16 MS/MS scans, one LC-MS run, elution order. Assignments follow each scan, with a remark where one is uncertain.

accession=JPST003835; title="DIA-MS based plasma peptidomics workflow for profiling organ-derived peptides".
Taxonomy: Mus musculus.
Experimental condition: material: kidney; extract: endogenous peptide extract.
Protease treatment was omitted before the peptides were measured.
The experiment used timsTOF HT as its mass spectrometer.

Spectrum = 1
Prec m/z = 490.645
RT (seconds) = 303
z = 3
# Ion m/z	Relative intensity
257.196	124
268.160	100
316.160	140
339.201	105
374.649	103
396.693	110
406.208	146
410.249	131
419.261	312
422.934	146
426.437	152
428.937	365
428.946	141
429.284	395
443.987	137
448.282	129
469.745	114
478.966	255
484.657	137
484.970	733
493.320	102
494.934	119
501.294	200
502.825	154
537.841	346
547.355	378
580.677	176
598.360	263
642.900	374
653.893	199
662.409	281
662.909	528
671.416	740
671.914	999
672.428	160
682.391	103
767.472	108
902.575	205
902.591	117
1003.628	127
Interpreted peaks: 419.26 is y4 | 547.36 is y5 | 902.58 is y9 | 1003.63 is y10 | 537.84 is y11++ | 642.90 is y13++ | 428.94 is y13+++ | 671.42 is y14++ | 682.39 is b8 | 598.36 is b13++ | 662.41 is b14++ | 257.20 is y2-H2O | 493.32 is y10-H2O++ | 662.91 is y14-NH3++ | 653.89 is b14-NH3++ | 484.97 is precursor-NH3+++ | 339.20 is internal GPLA | 671.91 is y14++ iso1
Call: KGPLATGGIKKSGKK - 99%
Protein's organism: Mus musculus; Neutral mass: 1468.913 Da

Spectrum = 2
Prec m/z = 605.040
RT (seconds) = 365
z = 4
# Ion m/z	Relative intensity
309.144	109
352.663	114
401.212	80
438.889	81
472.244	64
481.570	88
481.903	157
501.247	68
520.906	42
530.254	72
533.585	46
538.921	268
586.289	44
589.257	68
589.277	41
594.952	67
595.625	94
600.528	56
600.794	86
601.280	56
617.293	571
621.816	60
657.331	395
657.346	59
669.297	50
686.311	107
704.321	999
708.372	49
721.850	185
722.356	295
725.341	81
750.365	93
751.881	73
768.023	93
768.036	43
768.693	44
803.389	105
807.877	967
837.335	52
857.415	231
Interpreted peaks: 401.21 is y3 | 530.25 is y4 | 617.29 is y5 | 309.14 is y5++ | 704.32 is y6 | 352.66 is y6++ | 803.39 is y7 | 621.82 is b12++ | 657.33 is b13++ | 721.85 is b14++ | 481.57 is b14+++ | 750.37 is b15++ | 807.88 is b16++ | 538.92 is b16+++ | 857.42 is b17++ | 768.02 is b22+++ | 686.31 is y6-H2O | 600.53 is precursor-H2O++++ | 722.36 is b14++ iso1
Call: APRKEDRSASSGAEGDVSSEREP - 90%
Protein's organism: Mus musculus; Neutral mass: 2416.131 Da

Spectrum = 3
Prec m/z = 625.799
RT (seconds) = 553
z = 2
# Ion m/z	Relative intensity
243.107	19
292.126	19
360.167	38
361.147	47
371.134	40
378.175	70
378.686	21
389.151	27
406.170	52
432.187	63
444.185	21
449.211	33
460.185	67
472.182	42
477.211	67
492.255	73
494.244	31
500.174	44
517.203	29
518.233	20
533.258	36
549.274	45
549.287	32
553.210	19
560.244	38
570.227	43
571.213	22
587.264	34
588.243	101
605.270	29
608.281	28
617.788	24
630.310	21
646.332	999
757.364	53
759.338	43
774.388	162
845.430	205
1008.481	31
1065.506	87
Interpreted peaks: 492.26 is y4 | 549.27 is y5 | 646.33 is y6 | 774.39 is y7 | 845.43 is y8 | 1008.48 is y9 | 1065.51 is y10 | 533.26 is y10++ | 243.11 is b3 | 406.17 is b4 | 477.21 is b5 | 605.27 is b6 | 759.34 is b8 | 378.18 is y3-NH3 | 757.36 is y7-NH3 | 389.15 is b4-NH3 | 460.19 is b5-NH3 | 587.26 is b6-H2O | 588.24 is b6-NH3 | 449.21 is a5 | 292.13 is internal GYA
Call: GQGYAQPGPGYR - 99%
Protein's organism: Mus musculus; Neutral mass: 1249.583 Da

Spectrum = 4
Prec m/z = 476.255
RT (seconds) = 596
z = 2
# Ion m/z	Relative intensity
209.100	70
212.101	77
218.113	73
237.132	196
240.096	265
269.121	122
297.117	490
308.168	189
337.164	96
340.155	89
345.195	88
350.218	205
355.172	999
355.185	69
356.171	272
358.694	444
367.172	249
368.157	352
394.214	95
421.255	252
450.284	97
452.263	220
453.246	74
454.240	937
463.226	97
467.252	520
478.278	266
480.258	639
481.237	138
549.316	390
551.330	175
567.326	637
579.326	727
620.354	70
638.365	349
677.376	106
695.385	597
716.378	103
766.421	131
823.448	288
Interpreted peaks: 218.11 is y2 | 355.17 is y3 | 454.24 is y4 | 567.33 is y5 | 638.37 is y6 | 695.39 is y7 | 766.42 is y8 | 823.45 is y9 | 337.16 is y3-H2O | 240.10 is b3-NH3 | 297.12 is b4-NH3 | 367.17 is b5-H2O | 368.16 is b5-NH3 | 480.26 is b6-H2O | 481.24 is b6-NH3 | 579.33 is b7-H2O | 716.38 is b8-H2O | 358.69 is b8-H2O++ | 394.21 is b9-H2O++ | 467.25 is precursor-H2O++ | 350.22 is internal LVH | 421.26 is internal ALVH
Call: QGAGALVHAQ - 99%
Neutral mass: 950.495 Da

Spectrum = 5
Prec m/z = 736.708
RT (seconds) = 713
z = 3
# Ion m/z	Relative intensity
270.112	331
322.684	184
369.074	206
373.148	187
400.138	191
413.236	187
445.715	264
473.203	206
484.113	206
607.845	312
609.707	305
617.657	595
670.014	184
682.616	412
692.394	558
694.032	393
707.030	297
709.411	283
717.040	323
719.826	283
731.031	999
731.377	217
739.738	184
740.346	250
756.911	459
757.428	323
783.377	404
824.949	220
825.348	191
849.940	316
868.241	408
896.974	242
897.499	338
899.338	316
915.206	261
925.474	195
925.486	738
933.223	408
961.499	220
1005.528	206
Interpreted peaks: 692.39 is y13++ | 824.95 is y15++ | 896.97 is y17++ | 925.49 is y18++ | 670.01 is y20+++ | 473.20 is b6 | 825.35 is b9 | 270.11 is b3-H2O | 731.03 is precursor-NH3+++
Call: (+42.01)-SASAGGSHQPSQSRAIPTRTVA - 90%
Protein's organism: Mus musculus; Neutral mass: 2207.102 Da

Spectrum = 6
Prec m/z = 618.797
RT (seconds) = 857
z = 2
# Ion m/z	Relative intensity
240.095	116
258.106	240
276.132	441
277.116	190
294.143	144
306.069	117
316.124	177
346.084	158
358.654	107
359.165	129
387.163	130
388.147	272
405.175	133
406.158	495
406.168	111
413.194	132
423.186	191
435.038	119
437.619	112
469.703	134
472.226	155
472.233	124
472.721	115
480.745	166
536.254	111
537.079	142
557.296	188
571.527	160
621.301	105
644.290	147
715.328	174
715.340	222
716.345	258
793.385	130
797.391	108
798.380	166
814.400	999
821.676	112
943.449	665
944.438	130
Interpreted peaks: 294.14 is y2 | 423.19 is y3 | 316.12 is b3 | 387.16 is b4 | 644.29 is b6 | 715.34 is b7 | 814.40 is b8 | 943.45 is b9 | 472.23 is b9++ | 536.25 is b10++ | 276.13 is y2-H2O | 277.12 is y2-NH3 | 405.18 is y3-H2O | 406.16 is y3-NH3 | 359.17 is a4 | 240.10 is internal EQ-H2O | 258.11 is internal EQ
Call: SNNAKEAVEQF - 99%
Protein's organism: Mus musculus; Neutral mass: 1235.579 Da

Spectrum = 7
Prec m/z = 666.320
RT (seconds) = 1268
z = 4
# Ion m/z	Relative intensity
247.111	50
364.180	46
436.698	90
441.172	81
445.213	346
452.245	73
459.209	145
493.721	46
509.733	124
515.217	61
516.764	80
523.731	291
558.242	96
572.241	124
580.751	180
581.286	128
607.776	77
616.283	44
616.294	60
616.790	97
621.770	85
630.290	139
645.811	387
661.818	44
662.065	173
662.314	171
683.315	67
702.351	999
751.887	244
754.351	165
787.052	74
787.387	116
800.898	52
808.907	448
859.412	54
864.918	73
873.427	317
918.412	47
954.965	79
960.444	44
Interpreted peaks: 247.11 is y2 | 452.25 is y8++ | 516.76 is y9++ | 581.29 is y10++ | 645.81 is y11++ | 702.35 is y12++ | 751.89 is y13++ | 808.91 is y14++ | 873.43 is y15++ | 954.97 is y16++ | 787.05 is y20+++ | 441.17 is b4 | 683.32 is b6 | 754.35 is b7 | 459.21 is b8++ | 523.73 is b9++ | 580.75 is b10++ | 630.29 is b11++ | 864.92 is y15-NH3++ | 515.22 is b9-NH3++ | 572.24 is b10-NH3++ | 621.77 is b11-NH3++ | 661.82 is precursor-H2O++++ | 662.07 is precursor-NH3++++ | 662.31 is precursor-NH3++++ iso1 | 787.39 is y20+++ iso1
Call: SSEHKNAYENVLEEEGRVRSTPM - 99%
Protein's organism: Mus musculus; Neutral mass: 2661.251 Da

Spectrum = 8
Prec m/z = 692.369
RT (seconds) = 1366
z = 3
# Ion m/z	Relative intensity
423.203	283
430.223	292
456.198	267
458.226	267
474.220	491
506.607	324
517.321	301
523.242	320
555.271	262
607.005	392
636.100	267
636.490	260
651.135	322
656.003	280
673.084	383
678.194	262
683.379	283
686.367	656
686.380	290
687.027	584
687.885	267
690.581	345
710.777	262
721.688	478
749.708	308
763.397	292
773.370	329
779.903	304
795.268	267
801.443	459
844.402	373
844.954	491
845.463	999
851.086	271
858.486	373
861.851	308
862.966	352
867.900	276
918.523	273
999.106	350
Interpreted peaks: 918.52 is y8 | 801.44 is y15++ | 844.95 is y16++ | 474.22 is b4 | 773.37 is b7 | 844.40 is b8 | 458.23 is b9++ | 686.37 is precursor-H2O+++
Call: (+42.01)-SEKSVEAAAELSAKDLKEK - 90%
Protein's organism: Mus musculus; Neutral mass: 2074.085 Da

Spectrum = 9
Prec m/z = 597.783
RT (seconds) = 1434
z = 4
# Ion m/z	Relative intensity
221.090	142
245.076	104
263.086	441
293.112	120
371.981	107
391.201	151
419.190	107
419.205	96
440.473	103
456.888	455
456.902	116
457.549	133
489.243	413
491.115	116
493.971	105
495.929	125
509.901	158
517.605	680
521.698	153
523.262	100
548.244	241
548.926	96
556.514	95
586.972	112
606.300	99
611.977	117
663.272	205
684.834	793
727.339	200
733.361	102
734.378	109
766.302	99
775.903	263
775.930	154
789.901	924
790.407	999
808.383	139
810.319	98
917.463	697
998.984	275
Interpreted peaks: 263.09 is y2 | 810.32 is y7 | 523.26 is b5 | 684.83 is b12++ | 456.89 is b12+++ | 733.36 is b13++ | 489.24 is b13+++ | 789.90 is b14++ | 917.46 is b17++ | 611.98 is b17+++ | 998.98 is b18++ | 245.08 is y2-H2O | 221.09 is internal GY | 293.11 is internal YE | 419.19 is internal PTGY | 790.41 is b14++ iso1
Call: GNHTLFHNPHVNPLPTGYEDE - 90%
Protein's organism: Mus musculus; Neutral mass: 2387.103 Da

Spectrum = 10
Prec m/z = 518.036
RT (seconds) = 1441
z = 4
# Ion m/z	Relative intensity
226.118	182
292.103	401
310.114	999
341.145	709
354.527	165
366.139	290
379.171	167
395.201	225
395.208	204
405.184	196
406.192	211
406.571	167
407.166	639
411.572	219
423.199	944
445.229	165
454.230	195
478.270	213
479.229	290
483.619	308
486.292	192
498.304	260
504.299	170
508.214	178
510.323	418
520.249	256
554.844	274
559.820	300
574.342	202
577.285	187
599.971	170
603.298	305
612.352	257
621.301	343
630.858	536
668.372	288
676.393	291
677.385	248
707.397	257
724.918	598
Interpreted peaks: 486.29 is y5 | 498.30 is y9++ | 554.84 is y10++ | 612.35 is y11++ | 676.39 is y12++ | 724.92 is y13++ | 483.62 is y13+++ | 310.11 is b3 | 423.20 is b4 | 520.25 is b5 | 621.30 is b6 | 292.10 is b3-H2O | 405.18 is b4-H2O | 603.30 is b6-H2O | 577.29 is b11-H2O++ | 395.20 is a4 | 226.12 is internal PQ | 341.15 is internal PQD | 454.23 is internal PQDL
Call: GDHIPTPQDLPQRKPSLVA - 99%
Protein's organism: Mus musculus; Neutral mass: 2068.115 Da

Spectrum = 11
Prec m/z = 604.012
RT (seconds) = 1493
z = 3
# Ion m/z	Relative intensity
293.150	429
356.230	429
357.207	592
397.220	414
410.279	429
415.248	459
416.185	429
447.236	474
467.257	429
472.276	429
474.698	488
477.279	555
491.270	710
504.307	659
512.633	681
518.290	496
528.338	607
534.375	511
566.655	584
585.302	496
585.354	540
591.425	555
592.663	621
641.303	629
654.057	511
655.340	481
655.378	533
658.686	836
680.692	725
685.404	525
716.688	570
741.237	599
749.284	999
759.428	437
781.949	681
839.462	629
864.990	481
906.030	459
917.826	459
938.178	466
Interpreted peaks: 447.24 is y3 | 655.34 is y5 | 839.46 is y7 | 491.27 is y9++ | 415.25 is b8++ | 759.43 is y15-NH3++ | 585.35 is b5-NH3 | 357.21 is b7-NH3++ | 477.28 is b10-H2O++
Call: FQKVVAGVAAALAHKYH - 90%
Protein's organism: Mus musculus; Neutral mass: 1809.014 Da

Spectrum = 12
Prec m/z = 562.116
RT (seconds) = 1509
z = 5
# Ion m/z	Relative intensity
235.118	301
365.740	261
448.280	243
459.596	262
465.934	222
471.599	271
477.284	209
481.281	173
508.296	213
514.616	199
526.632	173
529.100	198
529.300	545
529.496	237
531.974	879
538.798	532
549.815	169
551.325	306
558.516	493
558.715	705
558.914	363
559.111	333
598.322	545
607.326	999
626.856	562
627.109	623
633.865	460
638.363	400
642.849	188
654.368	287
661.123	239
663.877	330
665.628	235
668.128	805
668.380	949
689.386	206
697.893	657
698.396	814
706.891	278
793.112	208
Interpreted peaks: 448.28 is y7++ | 633.87 is y10++ | 697.89 is y11++ | 508.30 is y12+++ | 531.97 is y13+++ | 235.12 is b2 | 549.82 is b10++ | 607.33 is b11++ | 642.85 is b12++ | 706.89 is b13++ | 471.60 is b13+++ | 689.39 is y11-NH3++ | 598.32 is b11-H2O++ | 558.52 is precursor-H2O^5 | 558.72 is precursor-NH3^5 | 654.37 is internal PGSQRK | 558.91 is precursor-NH3^5 iso1 | 559.11 is precursor-NH3^5 iso2 | 698.40 is y11++ iso1
Call: HPGSQRKPPLDAKQIEEARKVFKF - 90%
Protein's organism: Mus musculus; Neutral mass: 2805.544 Da

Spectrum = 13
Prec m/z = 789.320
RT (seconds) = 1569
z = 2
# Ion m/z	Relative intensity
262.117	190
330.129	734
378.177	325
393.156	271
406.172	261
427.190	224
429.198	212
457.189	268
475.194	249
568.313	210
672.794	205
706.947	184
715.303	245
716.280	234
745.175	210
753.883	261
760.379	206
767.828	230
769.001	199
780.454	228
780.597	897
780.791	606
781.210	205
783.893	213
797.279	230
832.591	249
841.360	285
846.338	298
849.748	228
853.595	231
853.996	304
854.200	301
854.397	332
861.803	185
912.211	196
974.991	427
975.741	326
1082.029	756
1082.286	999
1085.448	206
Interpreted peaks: 393.16 is y3 | 1085.45 is y10 | 262.12 is b3 | 406.17 is b5 | 475.19 is b6-H2O | 378.18 is a5
Call: GGFGSSMDSKSSGWGM - 90%
Protein's organism: Mus musculus; Neutral mass: 1576.625 Da

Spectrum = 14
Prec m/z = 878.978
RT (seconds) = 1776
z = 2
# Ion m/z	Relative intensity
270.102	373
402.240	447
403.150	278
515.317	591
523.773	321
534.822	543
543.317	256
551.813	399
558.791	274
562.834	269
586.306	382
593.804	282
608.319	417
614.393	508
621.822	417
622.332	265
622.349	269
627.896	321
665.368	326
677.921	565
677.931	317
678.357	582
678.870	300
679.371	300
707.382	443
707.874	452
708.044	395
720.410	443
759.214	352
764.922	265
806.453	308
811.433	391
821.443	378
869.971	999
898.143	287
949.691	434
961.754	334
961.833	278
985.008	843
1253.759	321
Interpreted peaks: 402.24 is y5 | 515.32 is y6 | 614.39 is y7 | 1253.76 is y13 | 677.92 is y14++ | 403.15 is b4 | 621.82 is b12++ | 678.36 is b13++ | 811.43 is b17-H2O++ | 869.97 is precursor-H2O++
Call: (+42.01)-ASSDTQGKRVAVIGGGLV - 90%
Protein's organism: Mus musculus; Neutral mass: 1755.941 Da

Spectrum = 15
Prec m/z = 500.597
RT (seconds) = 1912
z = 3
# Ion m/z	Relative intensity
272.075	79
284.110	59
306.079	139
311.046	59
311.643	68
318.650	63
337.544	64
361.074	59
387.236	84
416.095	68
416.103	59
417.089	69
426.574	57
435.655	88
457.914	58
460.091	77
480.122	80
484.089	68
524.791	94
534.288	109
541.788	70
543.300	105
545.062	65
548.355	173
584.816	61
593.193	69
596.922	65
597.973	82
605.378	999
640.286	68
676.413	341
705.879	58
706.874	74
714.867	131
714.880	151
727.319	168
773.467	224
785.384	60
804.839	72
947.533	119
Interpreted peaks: 548.36 is y4 | 605.38 is y5 | 676.41 is y6 | 773.47 is y7 | 387.24 is y7++ | 947.53 is y9 | 714.87 is y13++ | 640.29 is b6 | 727.32 is b7 | 534.29 is y10-NH3++ | 584.82 is y11-NH3++ | 311.64 is b6-H2O++
Call: AGWTHSSPAGFRLL - 99%
Protein's organism: Mus musculus; Neutral mass: 1498.769 Da

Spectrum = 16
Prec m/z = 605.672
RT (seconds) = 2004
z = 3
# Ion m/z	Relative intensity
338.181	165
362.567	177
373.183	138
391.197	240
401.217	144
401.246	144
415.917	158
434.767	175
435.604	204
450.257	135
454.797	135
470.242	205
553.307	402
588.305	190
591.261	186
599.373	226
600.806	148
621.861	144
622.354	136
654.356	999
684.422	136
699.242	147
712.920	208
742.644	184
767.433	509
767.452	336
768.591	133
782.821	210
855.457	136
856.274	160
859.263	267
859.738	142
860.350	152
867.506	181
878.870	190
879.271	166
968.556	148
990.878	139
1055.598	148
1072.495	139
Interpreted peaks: 338.18 is y2 | 553.31 is y4 | 654.36 is y5 | 767.43 is y6 | 391.20 is b3 | 373.18 is b3-H2O
Call: DKFLASVSTVLTSKYR - 45%; or DKFIASVSTVLTSKYR - 45%
Neutral mass: 1813.994 Da